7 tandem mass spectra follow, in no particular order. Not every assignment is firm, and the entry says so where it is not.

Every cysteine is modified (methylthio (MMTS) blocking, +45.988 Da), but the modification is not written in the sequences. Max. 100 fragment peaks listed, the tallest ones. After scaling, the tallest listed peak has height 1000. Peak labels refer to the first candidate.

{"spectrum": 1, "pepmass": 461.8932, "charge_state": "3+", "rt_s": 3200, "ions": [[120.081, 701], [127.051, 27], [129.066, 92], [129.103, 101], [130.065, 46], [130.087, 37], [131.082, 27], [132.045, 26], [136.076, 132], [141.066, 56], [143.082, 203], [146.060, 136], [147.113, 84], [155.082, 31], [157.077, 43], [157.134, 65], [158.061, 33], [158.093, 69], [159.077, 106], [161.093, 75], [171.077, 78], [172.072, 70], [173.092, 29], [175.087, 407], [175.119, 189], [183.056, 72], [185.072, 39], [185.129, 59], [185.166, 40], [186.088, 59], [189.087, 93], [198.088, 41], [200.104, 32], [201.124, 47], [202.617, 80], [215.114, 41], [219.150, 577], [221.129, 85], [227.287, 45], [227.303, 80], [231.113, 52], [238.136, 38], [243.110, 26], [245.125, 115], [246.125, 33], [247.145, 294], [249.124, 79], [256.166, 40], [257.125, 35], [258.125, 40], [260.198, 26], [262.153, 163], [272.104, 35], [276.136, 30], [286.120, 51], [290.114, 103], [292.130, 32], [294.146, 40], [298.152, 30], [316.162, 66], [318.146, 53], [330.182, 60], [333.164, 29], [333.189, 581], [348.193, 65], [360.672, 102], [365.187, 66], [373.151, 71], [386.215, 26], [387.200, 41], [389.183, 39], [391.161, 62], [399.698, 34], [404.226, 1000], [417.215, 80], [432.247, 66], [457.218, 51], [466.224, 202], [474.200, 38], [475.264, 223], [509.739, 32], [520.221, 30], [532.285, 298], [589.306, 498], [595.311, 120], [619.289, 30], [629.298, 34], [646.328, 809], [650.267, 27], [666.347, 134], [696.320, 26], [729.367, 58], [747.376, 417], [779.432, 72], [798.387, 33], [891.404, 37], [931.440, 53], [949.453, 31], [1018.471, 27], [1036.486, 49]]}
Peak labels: {"F immonium": 120.08, "internal-GA": 129.07, "internal-TG-CO": 131.08, "internal-TG-H2O": 141.07, "internal-AA": 143.08, "y1-NH3": 158.09, "internal-TG": 159.08, "internal-TS-CO": 161.09, "internal-TS-H2O": 171.08, "internal-GGG": 172.07, "y1": 175.12, "internal-GGA": 186.09, "internal-TS": 189.09, "internal-GAA": 200.10, "y4++": 202.62, "a2": 219.15, "internal-FT-CO": 221.13, "internal-FT-H2O": 231.11, "y5++": 238.14, "internal-GGGA": 243.11, "y2-NH3": 245.13, "b2": 247.15, "internal-FT": 249.12, "internal-GGAA": 257.13, "y2": 262.15, "internal-SW[+15.9949]-H2O": 272.10, "internal-SW[+15.9949]": 290.11, "y3-NH3": 316.16, "b3-H2O": 330.18, "y3": 333.19, "b3": 348.19, "y9-H2O++": 365.19, "internal-TSW[+15.9949]-H2O": 373.15, "y4-H2O": 386.22, "y4-NH3": 387.20, "internal-TSW[+15.9949]": 391.16, "y4": 404.23, "b4-H2O": 417.22, "y10-H2O++": 466.22, "y5": 475.26, "y11-H2O++": 509.74, "y6": 532.29, "y7": 589.31, "b5-H2O": 619.29, "y8-NH3": 629.30, "y8": 646.33, "y9-H2O": 729.37, "y9": 747.38, "b9-H2O": 891.40, "y10-H2O": 931.44, "y10": 949.45, "y11-H2O": 1018.47, "y11": 1036.49}
Possible sequences:
* VFTSW[+15.9949]TGGGAAASR: 90%
Precursor mass error: -0.1 ppm
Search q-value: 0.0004
Measured neutral mass: 1382.658 Da

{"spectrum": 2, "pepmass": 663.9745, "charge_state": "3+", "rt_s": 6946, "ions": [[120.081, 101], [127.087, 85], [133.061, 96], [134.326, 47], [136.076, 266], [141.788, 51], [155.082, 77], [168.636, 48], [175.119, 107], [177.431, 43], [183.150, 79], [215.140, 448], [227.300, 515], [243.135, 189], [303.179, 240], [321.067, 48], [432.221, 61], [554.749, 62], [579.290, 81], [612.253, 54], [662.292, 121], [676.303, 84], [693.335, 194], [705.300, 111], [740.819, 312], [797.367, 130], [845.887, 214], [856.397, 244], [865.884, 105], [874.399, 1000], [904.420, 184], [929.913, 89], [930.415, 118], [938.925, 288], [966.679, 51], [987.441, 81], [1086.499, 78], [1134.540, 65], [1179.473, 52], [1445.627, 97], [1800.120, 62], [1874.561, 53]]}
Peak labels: {"F immonium": 120.08, "internal-GP-CO": 127.09, "Y immonium": 136.08, "internal-GP": 155.08, "y1": 175.12, "a2": 215.14, "b2": 243.14, "y2": 303.18, "y3": 432.22, "y4": 579.29, "y5-NH3": 676.30, "y5": 693.34, "y10++": 705.30, "y11++": 740.82, "y12++": 797.37, "y13++": 845.89, "y6": 856.40, "y14-NH3++": 865.88, "y14++": 874.40, "b8": 904.42, "y15-H2O++": 929.91, "y15-NH3++": 930.42, "y15++": 938.93, "y7": 987.44, "y8": 1086.50, "b10": 1134.54}
Possible sequences:
* LEGPIAWDVMYNFEQR plus a sodium ion in place of a proton (+21.982 Da), site not determined: 90%
Measured neutral mass: 1988.902 Da

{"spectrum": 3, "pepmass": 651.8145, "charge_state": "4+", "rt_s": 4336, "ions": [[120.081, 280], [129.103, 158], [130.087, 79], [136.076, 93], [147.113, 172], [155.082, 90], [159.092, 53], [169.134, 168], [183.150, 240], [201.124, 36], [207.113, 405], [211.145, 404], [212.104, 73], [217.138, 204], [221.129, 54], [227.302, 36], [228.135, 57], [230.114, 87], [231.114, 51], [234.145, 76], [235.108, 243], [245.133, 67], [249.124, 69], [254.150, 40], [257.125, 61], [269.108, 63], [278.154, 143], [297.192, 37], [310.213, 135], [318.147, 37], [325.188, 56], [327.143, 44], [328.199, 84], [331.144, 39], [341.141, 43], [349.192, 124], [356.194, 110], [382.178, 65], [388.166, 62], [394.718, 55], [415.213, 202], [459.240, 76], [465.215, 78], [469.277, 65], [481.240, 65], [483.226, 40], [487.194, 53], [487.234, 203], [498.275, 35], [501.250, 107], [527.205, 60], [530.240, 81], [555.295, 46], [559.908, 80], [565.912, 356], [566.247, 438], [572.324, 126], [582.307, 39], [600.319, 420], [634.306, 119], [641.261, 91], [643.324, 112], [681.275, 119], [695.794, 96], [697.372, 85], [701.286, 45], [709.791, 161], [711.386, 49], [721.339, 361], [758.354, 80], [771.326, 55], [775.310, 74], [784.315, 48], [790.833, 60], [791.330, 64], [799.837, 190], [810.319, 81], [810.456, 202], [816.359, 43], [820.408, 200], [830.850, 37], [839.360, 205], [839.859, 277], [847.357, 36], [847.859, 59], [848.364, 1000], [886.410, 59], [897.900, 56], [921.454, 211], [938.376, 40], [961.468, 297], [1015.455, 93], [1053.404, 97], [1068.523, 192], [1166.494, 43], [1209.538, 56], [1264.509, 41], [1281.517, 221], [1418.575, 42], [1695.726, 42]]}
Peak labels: {"y1-H2O": 129.10, "y1-NH3": 130.09, "Y immonium": 136.08, "y1": 147.11, "a2": 217.14, "internal-AGV": 228.14, "b2": 245.13, "internal-GVP": 254.15, "internal-GAAG": 257.13, "y2": 278.15, "internal-VPL": 310.21, "internal-PGY": 318.15, "internal-AGVP": 325.19, "internal-MGAA": 331.14, "y3": 415.21, "b6": 501.25, "internal-YH[+15.9949]GH[+15.9949]": 527.21, "y4": 530.24, "y14+++": 565.91, "y14+++ iso1": 566.25, "a7": 572.32, "b7-H2O": 582.31, "b7": 600.32, "y5": 643.32, "internal-PGYH[+15.9949]GH[+15.9949]": 681.28, "b8": 697.37, "y6": 758.35, "y12++": 771.33, "y13-H2O++": 790.83, "y13-NH3++": 791.33, "y13++": 799.84, "b9": 810.46, "y14-H2O++": 839.36, "y14-NH3++": 839.86, "y14++": 848.36, "y7": 886.41, "y15++": 897.90, "y8": 1015.46, "y14": 1695.73}
Possible sequences:
* IMGAAGVPLVPGYH[+15.9949]GH[+15.9949]EQDIDHMK: 30%
* IMGAAGVPLVP[+15.9949]GYH[+15.9949]GHEQDIDHMK: 5%
* other: 65%
Localization is not certain.
Measured neutral mass: 2603.229 Da

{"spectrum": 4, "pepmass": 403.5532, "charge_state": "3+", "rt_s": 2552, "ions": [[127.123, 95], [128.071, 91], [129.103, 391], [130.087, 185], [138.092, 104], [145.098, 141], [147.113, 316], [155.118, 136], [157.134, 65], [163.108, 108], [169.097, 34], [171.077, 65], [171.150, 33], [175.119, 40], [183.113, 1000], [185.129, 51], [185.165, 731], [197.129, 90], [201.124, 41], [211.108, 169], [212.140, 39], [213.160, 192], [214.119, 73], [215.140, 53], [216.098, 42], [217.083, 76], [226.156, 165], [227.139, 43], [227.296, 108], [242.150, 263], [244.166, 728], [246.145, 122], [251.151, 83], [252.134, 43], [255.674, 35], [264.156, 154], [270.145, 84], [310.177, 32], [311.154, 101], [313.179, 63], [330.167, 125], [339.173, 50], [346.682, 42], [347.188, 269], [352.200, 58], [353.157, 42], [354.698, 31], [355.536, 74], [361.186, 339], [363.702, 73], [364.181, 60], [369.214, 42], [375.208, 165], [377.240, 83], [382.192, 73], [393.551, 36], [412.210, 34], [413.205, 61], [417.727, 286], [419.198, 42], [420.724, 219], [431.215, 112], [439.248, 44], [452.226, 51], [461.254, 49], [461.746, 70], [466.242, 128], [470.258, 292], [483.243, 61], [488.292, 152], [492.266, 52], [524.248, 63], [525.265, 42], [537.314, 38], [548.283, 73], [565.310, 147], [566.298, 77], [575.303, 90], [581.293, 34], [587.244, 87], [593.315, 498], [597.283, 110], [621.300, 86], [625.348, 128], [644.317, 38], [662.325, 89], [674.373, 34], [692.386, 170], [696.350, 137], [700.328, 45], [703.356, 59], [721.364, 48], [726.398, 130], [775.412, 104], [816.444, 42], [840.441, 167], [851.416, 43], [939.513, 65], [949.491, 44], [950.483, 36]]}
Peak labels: {"y1-H2O": 129.10, "y1-NH3": 130.09, "y1": 147.11, "b2": 171.08, "y2-H2O": 226.16, "y2-NH3": 227.14, "a3": 242.15, "y2": 244.17, "b3-H2O": 252.13, "b3": 270.15, "y5++": 313.18, "internal-THL": 352.20, "internal-NTH": 353.16, "y6-H2O++": 354.70, "b7++": 361.19, "y6++": 363.70, "b4": 369.21, "y3": 375.21, "internal-HLM": 382.19, "y7-NH3++": 412.21, "b8++": 417.73, "y7++": 420.72, "internal-VNTH": 452.23, "y8-H2O++": 461.25, "y8-NH3++": 461.75, "internal-NTHL": 466.24, "y8++": 470.26, "b9++": 483.24, "y4": 488.29, "b6-H2O": 566.30, "y5": 625.35, "b7-H2O": 703.36, "b7": 721.36, "y6": 726.40, "b8-H2O": 816.44, "y7": 840.44, "y8": 939.51}
Possible sequences:
* ST[-18.0106]VVNTHLMPK: 55%
* S[-18.0106]TVVNTHLMPK: 35%
Localization is not certain.
Measured neutral mass: 1207.638 Da

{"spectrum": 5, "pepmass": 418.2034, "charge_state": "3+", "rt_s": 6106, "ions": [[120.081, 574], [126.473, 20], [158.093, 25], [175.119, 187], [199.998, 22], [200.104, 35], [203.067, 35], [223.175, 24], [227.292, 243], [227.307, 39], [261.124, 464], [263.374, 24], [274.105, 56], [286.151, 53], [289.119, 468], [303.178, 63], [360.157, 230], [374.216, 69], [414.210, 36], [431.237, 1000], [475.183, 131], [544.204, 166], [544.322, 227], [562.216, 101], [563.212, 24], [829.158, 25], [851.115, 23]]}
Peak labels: {"F immonium": 120.08, "y1-NH3": 158.09, "y1": 175.12, "internal-AQ": 200.10, "internal-DS": 203.07, "a2": 261.12, "internal-ADS": 274.11, "y2-NH3": 286.15, "b2": 289.12, "y2": 303.18, "b3": 360.16, "y3": 374.22, "y4-NH3": 414.21, "y4": 431.24, "b4": 475.18, "b5-H2O": 544.20, "y5": 544.32, "b5": 562.22}
Possible sequences:
* [+26.0157]-DFADSFLGAQR: 90%
Precursor mass error: -0.0 ppm
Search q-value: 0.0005
Measured neutral mass: 1251.588 Da

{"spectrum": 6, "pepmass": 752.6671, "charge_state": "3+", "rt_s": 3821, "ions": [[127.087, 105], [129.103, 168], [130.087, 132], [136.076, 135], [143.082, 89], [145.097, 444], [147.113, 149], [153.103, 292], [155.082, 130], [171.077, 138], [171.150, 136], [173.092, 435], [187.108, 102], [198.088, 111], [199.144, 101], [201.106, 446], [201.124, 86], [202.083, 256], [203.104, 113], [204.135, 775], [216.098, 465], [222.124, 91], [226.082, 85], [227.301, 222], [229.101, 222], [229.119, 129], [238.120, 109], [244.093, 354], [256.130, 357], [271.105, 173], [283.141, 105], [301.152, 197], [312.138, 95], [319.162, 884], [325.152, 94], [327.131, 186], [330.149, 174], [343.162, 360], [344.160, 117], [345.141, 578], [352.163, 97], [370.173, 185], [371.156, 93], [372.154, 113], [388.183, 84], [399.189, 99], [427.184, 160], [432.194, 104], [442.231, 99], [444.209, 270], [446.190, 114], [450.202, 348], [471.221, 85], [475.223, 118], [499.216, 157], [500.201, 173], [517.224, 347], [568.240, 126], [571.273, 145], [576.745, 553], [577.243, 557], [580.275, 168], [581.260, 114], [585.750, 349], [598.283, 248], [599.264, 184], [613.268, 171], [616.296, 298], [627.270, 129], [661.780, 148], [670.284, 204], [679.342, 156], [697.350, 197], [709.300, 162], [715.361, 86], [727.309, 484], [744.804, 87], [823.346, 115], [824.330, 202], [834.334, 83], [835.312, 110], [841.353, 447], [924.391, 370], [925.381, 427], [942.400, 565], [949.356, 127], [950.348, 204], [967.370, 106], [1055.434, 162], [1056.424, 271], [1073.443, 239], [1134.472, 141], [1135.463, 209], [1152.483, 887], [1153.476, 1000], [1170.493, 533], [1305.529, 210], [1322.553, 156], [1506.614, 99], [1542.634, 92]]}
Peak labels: {"y1-H2O": 129.10, "y1-NH3": 130.09, "Y immonium": 136.08, "a2": 145.10, "y1": 147.11, "b2-H2O": 155.08, "b2": 173.09, "y2-NH3": 187.11, "y2": 204.14, "b3-H2O": 256.13, "y3-H2O": 283.14, "y3": 301.15, "internal-TPM-H2O": 312.14, "internal-NEV-H2O": 325.15, "internal-TNE-H2O": 327.13, "internal-TPM": 330.15, "internal-NEV": 343.16, "internal-TNE": 345.14, "b4-H2O": 370.17, "b4-NH3": 371.16, "b4": 388.18, "y4": 432.19, "internal-NEVV": 442.23, "internal-TNEV": 444.21, "internal-TTNE": 446.19, "b5-H2O": 499.22, "b5-NH3": 500.20, "b5": 517.22, "y11++": 576.75, "y11++ iso1": 577.24, "b6-H2O": 598.28, "b6-NH3": 599.26, "b6": 616.30, "y12++": 627.27, "y13-H2O++": 661.78, "b7-H2O": 697.35, "y7": 709.30, "b7": 715.36, "y8": 823.35, "y9": 924.39, "y10": 1055.43, "y11-H2O": 1134.47, "y11-NH3": 1135.46, "y11": 1152.48, "y11 iso1": 1153.48, "y13-H2O": 1322.55}
Possible sequences:
* ATTNEVVSNSTPMTNGGYMN[-17.0265]GK: 75%
* other: 25%
Measured neutral mass: 2254.979 Da

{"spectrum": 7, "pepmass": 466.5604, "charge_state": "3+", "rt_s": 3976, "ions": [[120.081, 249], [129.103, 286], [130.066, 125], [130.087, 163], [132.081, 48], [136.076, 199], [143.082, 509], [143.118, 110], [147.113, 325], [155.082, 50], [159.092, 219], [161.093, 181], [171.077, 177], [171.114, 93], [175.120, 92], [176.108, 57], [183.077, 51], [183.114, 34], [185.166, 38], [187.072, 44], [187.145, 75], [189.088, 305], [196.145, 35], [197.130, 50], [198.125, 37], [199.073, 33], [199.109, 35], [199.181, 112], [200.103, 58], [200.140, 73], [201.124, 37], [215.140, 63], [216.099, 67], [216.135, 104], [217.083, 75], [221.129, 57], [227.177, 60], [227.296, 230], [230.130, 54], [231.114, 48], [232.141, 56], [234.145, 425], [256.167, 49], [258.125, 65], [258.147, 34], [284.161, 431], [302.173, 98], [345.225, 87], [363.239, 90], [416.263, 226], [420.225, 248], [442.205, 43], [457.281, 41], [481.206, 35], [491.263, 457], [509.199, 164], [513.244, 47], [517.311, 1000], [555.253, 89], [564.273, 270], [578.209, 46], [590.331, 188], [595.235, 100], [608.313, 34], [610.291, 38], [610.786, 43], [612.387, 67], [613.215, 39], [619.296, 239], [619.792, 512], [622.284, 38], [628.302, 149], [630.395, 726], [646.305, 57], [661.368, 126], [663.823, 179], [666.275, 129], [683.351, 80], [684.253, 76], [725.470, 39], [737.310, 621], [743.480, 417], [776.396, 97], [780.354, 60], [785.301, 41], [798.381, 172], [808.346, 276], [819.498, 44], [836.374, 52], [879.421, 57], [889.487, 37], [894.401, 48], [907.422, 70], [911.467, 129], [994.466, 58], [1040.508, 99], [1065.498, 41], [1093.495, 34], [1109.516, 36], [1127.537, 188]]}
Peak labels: {"y1-H2O": 129.10, "y1-NH3": 130.09, "b2": 143.08, "internal-AV-CO": 143.12, "y1": 147.11, "W immonium": 159.09, "internal-AV": 171.11, "internal-DA": 187.07, "internal-AQ": 200.10, "internal-QS": 216.10, "y2-H2O": 216.14, "internal-AW-CO": 230.13, "y2": 234.15, "internal-AW": 258.13, "y3": 420.23, "a5": 481.21, "y4": 491.26, "b5": 509.20, "y10++": 564.27, "y5": 590.33, "y11-H2O++": 619.30, "y11-NH3++": 619.79, "b6": 622.28, "y11++": 628.30, "y6": 661.37, "y12++": 663.82, "b7": 737.31, "y7": 776.40, "a8": 780.35, "b8": 808.35, "a9": 879.42, "y8": 889.49, "b9": 907.42, "y9": 1040.51, "y10": 1127.54}
Possible sequences:
* AAQSEIDAVAWSK with a sodium ion in place of a proton (+21.982 Da); the site is not settled: 90%
Measured neutral mass: 1396.659 Da

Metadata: Taxonomy: Arabidopsis thaliana. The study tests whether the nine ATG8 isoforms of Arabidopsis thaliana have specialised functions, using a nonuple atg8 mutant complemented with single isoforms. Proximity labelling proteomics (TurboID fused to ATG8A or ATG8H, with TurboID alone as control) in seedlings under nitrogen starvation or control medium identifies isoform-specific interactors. The sample: strain: Col-0; material: seedlings, 7-day-old; extract: streptavidin pull-down of biotinylated proteins, on-bead trypsin digest. Protease for the digest: trypsin. Instrument: Orbitrap Exploris 480, HCD.